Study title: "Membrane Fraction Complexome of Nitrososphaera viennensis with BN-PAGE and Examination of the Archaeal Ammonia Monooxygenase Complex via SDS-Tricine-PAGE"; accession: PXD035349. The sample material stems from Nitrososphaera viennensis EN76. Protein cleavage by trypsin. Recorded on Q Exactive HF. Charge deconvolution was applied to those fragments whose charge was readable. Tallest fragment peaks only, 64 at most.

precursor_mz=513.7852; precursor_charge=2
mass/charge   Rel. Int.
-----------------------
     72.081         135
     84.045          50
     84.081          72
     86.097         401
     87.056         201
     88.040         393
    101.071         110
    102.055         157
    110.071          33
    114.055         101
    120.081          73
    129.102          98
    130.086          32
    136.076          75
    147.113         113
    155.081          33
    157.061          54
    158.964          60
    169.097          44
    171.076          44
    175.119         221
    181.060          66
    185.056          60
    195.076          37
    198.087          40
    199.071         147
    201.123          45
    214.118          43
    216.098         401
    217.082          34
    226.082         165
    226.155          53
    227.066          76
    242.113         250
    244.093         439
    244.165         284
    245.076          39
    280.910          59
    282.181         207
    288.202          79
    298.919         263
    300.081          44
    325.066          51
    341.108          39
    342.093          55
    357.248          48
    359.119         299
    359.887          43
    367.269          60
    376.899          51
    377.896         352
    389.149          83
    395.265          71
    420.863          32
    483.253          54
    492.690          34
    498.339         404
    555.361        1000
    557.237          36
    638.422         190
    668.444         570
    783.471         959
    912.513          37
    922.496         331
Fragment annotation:
* 175.119 = y1 +R
* 288.202 = y2 +L
* 498.339 = y4 +PL
* 555.361 = y5 +G
* 668.444 = y6 +L
* 783.471 = y7 +D
* 912.513 = y8 +E
* 244.093 = b2 +NE
* 359.119 = b3 +D
* 226.082 = b2-18
* 227.066 = b2-17
* 341.108 = b3-18
* 342.093 = b3-17
* 87.056 = a1
* 216.098 = a2
* 155.081 = int. GP
* 217.082 = int. ED-28
* 245.076 = int. ED
* 84.045 = imm E-18
* 86.097 = imm L/I
* 88.040 = imm D
* 102.055 = imm E
Assignment: NEDLGPLLR (prob. 90%)
PTMs: none
Precursor mass error: +5.1 ppm
Matched intensity: 60%
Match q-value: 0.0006
Source protein: Putative peptidase M50 (NVIE_006490, A0A060HH13)
Location: 232-240
Protein's organism: Nitrososphaera viennensis
Precursor neutral mass: 1025.556 Da
Order not fixed by the main ion series: P6-L7